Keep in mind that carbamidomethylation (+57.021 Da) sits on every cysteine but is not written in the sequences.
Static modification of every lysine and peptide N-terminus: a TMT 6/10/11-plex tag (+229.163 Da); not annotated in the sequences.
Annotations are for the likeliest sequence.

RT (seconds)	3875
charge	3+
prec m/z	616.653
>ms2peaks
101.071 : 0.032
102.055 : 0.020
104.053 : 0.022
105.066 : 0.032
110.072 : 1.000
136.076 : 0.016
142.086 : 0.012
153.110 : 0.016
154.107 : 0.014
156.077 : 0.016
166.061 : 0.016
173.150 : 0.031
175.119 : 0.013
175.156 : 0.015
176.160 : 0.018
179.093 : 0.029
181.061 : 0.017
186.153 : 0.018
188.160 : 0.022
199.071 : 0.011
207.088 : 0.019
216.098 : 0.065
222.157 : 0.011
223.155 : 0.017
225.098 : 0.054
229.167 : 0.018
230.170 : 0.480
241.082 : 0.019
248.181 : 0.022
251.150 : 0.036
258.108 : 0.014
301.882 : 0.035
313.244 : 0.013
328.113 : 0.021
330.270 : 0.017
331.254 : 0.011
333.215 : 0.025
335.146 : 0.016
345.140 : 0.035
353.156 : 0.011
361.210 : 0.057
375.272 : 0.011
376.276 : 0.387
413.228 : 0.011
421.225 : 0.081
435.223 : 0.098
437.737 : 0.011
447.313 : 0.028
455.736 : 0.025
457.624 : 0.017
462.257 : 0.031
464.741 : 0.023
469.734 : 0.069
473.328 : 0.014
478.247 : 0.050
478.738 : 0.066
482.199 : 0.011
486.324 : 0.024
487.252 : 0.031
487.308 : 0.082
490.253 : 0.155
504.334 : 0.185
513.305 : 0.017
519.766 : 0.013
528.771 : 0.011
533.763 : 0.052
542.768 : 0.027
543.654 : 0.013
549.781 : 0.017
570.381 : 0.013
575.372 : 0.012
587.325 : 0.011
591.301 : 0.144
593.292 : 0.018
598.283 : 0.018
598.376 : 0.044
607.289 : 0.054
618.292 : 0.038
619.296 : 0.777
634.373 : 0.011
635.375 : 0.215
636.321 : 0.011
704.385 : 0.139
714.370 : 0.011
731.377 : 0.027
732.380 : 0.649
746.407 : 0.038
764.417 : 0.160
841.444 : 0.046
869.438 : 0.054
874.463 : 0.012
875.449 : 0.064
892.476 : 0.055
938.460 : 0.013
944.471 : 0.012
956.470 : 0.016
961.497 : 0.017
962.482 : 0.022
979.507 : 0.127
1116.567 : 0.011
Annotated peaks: {"101.07": "Q immonium", "102.06": "E immonium", "104.05": "M immonium", "110.07": "H immonium", "207.09": "internal-HS-H2O", "216.10": "internal-SQ", "223.16": "internal-LH-CO", "225.10": "internal-HS", "230.17": "cleaved tag", "251.15": "internal-LH", "258.11": "internal-QE", "333.22": "a1", "335.15": "internal-HSQ-H2O", "345.14": "internal-SQE", "353.16": "internal-HSQ", "361.21": "b1", "376.28": "y1", "435.22": "b5++", "437.74": "y5-H2O++", "462.26": "a2", "469.73": "b6-H2O++", "478.74": "b6++", "482.20": "internal-HSQE", "486.32": "y2-H2O", "487.31": "y2-NH3", "490.25": "b2", "504.33": "y2", "533.76": "b7-H2O++", "542.77": "b7++", "549.78": "y7-H2O++", "591.30": "a3", "598.28": "b8-H2O++", "607.29": "b8++", "619.30": "b3", "635.38": "y3", "704.39": "a4", "714.37": "b4-H2O", "732.38": "b4", "746.41": "y4-H2O", "764.42": "y4", "841.44": "a5", "869.44": "b5", "874.46": "y5-H2O", "875.45": "y5-NH3", "892.48": "y5", "938.46": "b6-H2O", "956.47": "b6", "961.50": "y6-H2O", "962.48": "y6-NH3", "979.51": "y6", "1116.57": "y7"}
Top candidate: MEELHSQEMQK - confident
Monoisotopic mass: 1846.9323 Da; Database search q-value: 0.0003; Protein: Splicing factor, proline- and glutamine-rich (Sfpq, Q8VIJ6); Protein positions: 541-551; Observed mass: 1846.937 Da; Residues the ladder does not order: none

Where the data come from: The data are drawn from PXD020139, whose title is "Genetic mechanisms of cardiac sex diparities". The sample material stems from Mus musculus. Sample details: material: heart; mixed conditions: sexes and strains or genotypes in one TMT set; fraction: 3. The peptides come from proteins digested with trypsin. Fragmentation was carried out by HCD, with Q Exactive HF as the instrument.